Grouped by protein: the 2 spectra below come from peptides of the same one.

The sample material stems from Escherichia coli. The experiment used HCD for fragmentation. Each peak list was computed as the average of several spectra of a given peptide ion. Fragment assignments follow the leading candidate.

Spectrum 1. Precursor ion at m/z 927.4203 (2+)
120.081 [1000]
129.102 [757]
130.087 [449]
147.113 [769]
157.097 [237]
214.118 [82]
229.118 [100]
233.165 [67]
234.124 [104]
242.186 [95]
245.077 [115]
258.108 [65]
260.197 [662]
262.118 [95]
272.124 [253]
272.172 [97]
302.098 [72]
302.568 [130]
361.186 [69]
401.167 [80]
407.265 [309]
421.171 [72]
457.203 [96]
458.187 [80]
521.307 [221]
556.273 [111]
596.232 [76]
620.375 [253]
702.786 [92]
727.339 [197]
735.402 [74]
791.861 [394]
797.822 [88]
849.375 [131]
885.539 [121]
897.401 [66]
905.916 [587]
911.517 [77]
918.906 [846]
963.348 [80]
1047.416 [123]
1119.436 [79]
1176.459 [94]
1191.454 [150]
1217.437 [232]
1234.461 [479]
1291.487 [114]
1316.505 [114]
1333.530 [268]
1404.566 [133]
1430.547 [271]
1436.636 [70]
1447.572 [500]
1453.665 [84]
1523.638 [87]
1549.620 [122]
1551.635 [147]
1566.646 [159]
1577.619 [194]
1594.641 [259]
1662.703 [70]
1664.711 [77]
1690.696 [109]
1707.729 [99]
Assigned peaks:
Imm-F	120.08
a1	129.10
y1-NH3	130.09
y1	147.11
b1	157.10
int. VN	214.12
int. NF-CO	234.12
y2-H2O	242.19
int. DE	245.08
y2	260.20
int. NF	262.12
b2	272.12
int. DEG	302.10
int. VNF	361.19
b3	401.17
y3	407.27
b4	458.19
y4	521.31
y5	620.38
y12++	727.34
y6	735.40
y13++	791.86
b13++	797.82
y14++	849.38
precursor-NH3++	918.91
b9	1119.44
b10-NH3	1217.44
b10	1234.46
b11-NH3	1316.51
b11	1333.53
b12-NH3	1430.55
y12-NH3	1436.64
b12	1447.57
y12	1453.67
a13	1566.65
b13-NH3	1577.62
b13	1594.64
b14-NH3	1690.70
b14	1707.73
Rank 1: (carb)-LDEGC(cam)TERDDVNFLK (99%)

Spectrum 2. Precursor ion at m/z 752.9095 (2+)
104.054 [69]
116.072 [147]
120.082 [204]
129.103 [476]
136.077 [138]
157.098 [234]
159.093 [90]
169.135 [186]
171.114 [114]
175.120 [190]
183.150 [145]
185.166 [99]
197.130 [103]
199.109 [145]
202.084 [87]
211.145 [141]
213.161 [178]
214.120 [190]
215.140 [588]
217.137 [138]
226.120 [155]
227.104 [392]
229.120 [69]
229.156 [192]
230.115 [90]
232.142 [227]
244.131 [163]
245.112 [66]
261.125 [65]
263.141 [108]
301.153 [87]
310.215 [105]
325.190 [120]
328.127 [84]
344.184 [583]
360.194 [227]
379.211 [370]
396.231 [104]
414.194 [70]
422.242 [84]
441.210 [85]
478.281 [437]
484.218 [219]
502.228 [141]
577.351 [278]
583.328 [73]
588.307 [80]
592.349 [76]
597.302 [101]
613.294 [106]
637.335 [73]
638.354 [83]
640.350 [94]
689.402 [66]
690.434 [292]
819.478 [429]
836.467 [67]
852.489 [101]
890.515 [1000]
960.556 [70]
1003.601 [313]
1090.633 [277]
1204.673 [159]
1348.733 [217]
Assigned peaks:
Imm-F	120.08
a1	129.10
b1	157.10
y1	175.12
int. LV-CO	185.17
int. SN	202.08
int. LV	213.16
b2	214.12
y2	232.14
b3	301.15
y3	379.21
y4	478.28
b5-H2O	484.22
b5	502.23
y5	577.35
b6-H2O	597.30
y6	690.43
y7	819.48
y8	890.52
y9	1003.60
y10	1090.63
y11	1204.67
y13	1348.73
Rank 1: (carb)-LGSNSLAELVVFGR (99%)

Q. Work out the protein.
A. Fumarate reductase flavoprotein subunit (frdA, P00363).

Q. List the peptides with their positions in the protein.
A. LGSNSLAELVVFGR (392-405), LDEGCTERDDVNFLK (536-550).

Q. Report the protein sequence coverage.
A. Of the 602 residues in the protein, the peptides cover 29, or 5%.